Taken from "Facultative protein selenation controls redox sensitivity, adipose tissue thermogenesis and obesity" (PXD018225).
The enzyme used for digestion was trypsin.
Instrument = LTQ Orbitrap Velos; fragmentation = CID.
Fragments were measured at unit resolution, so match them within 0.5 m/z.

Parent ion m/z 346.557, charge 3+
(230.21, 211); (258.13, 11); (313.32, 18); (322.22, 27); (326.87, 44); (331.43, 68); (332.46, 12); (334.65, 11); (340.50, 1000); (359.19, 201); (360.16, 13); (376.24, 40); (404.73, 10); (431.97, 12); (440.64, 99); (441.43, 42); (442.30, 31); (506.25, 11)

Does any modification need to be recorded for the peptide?
Yes, it carries a TMT 6/10/11-plex tag on the N-terminus.

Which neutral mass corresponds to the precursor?
Evaluating 3 × (m/z − 1.00728) gives 1036.649 Da.

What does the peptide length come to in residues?
The peptide is 7 residues long.

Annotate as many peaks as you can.
b4-18^2 (331.43), b4^2 (340.50), y3 (359.19), y3 isotope (360.16), y6^2 (376.24)

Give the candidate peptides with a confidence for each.
(+229.16)-GHVRLAR
Confidence: 90%